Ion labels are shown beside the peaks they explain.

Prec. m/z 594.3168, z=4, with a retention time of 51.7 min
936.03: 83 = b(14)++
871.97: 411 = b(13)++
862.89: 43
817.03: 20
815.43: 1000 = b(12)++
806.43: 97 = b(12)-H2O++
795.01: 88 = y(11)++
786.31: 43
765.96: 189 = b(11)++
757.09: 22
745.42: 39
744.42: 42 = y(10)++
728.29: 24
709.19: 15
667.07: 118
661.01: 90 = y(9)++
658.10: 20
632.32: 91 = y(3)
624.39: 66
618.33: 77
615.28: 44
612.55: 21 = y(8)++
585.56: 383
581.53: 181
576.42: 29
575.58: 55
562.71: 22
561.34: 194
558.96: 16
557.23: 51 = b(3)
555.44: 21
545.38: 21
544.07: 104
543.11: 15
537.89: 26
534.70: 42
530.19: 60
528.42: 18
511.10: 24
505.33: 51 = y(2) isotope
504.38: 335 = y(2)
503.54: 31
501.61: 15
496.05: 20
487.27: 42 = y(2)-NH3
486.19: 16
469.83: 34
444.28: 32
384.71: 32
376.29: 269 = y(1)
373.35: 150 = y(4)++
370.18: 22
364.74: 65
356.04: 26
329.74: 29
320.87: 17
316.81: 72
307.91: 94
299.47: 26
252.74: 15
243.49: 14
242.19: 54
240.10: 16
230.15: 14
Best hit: (tmt)-QAQTQTS(ph)PEHLVLQQK(tmt) [98%]
Calculated mass: 2373.2459 Da
Explained intensity: 56%
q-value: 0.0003
Species: Homo sapiens
Order not fixed by the main ion series: Q1-Q3, T4-Q5, E9-L11

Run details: The sample under study is from Homo sapiens. The sample: strain: HEK293T; material: cells; extract: phosphopeptide enrichment (Fe-NTA); fraction: 5. Proteolytic enzyme: trypsin. The instrument was Orbitrap Fusion Lumos, and the fragmentation method was CID. The fragment scans are low resolution (about ±0.5 m/z).